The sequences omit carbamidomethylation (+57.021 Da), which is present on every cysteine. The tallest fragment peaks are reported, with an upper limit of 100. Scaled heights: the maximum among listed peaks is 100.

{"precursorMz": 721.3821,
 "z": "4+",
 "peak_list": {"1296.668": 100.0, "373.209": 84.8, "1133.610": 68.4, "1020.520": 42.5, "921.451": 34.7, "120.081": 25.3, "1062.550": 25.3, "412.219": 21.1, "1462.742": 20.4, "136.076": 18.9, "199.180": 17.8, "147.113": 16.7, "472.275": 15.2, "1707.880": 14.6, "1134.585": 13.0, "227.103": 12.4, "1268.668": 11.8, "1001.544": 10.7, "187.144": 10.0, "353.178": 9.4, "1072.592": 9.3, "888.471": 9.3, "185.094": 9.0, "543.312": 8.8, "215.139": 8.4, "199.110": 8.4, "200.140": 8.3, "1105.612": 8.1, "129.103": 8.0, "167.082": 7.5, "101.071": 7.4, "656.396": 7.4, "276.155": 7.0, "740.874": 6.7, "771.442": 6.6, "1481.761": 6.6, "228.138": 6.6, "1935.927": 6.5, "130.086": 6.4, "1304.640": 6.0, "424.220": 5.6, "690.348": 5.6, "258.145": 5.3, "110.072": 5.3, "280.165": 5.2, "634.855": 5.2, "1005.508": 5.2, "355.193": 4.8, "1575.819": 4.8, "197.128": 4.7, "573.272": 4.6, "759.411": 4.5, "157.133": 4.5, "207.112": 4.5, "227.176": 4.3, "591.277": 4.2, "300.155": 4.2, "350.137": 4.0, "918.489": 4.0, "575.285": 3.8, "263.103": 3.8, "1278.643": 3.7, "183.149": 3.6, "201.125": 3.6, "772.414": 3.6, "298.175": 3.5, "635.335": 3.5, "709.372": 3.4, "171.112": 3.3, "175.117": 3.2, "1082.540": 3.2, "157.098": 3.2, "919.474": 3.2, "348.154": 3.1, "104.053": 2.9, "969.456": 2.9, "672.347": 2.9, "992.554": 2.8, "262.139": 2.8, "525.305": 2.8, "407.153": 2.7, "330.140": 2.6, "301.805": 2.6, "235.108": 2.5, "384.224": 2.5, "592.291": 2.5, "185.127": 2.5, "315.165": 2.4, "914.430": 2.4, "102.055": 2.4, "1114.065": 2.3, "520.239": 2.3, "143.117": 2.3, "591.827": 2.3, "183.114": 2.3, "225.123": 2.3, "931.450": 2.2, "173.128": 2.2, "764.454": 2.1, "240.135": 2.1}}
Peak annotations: 147.113 y1+, 276.155 y2+, 373.209 y3+, 472.275 y4+, 543.312 y5+, 656.396 y6+, 918.489 y8+, 1005.508 y9+, 1062.550 y10+, 215.139 b2+, 709.372 b6+, 355.193 b6++, 921.451 b8+, 1020.520 b9+, 1133.610 b10+, 1296.668 b11+, 740.874 b13++, 1707.880 b15+, 1114.065 b20++, 129.103 y1-H2O+, 130.086 y1-NH3+, 258.145 y2-H2O+, 525.305 y5-H2O+, 197.128 b2-H2O+, 1278.643 b11-H2O+, 1462.742 b13-H2O+, 1575.819 b14-H2O+, 187.144 a2+, 1105.612 a10+, 1268.668 a11+, 143.117 internal-IG-CO, 157.098 internal-PS-CO, 157.133 internal-LA-CO, 167.082 internal-PS-H2O, 171.112 internal-IG, 173.128 internal-LS-CO, 183.114 internal-LS-H2O, 185.094 internal-PS, 185.127 internal-LA, 201.125 internal-LS, 207.112 internal-SF-CO, 227.103 internal-PE, 235.108 internal-SF, 263.103 internal-FD, 280.165 internal-PSL-H2O, 298.175 internal-PSL, 300.155 internal-DLA, 315.165 internal-SLN, 348.154 internal-YPS, 350.137 internal-SFD, 407.153 internal-GSFD, 412.219 internal-PSLN, 102.055 imm E, 110.072 imm H, 120.081 imm F, 136.076 imm Y
Leading candidate: TLSHRNPDVLYPSLNIGSFDLAVPEK
How sure: 99%
Other contenders: -
Elemental formula: C130H204N34O40 | Error: +0.7 ppm | Backbone bonds with an ion: 17 of 25 | Protein match: Alpha-1,3/1,6-mannosyltransferase ALG2 (Alg2, A6KJG8) | Residues: 190-215 | Organism: Rattus norvegicus | Observed mass: 2881.499 Da | Order not fixed by the main ion series: T1-L2, S3-N6, P7-D8, P12-S13, L14-N15, F19-D20

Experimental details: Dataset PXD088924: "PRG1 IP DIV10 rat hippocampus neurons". Organism of origin: Rattus norvegicus. Recorded for this sample: material: primary hippocampal neurons, immunoprecipitate; time: 10 days in vitro. Proteins were subjected to digestion with trypsin. Acquired on Q Exactive HF-X. Multiply charged fragments may be listed at their singly charged m/z, since the data were charge-deconvoluted.